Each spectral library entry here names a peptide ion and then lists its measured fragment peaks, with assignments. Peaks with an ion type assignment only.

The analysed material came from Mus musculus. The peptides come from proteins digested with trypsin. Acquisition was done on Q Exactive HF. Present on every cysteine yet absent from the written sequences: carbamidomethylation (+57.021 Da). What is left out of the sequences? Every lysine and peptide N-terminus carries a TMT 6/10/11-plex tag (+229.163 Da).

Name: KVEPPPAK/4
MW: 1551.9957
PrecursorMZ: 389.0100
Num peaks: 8
230.17 38 whole tag
294.22 23 b1 2+
343.75 28 b2 2+
376.28 38 y1
408.27 100 b3 2+
447.31 27 y2
456.80 38 b4 2+
544.37 30 y3
Certainty: high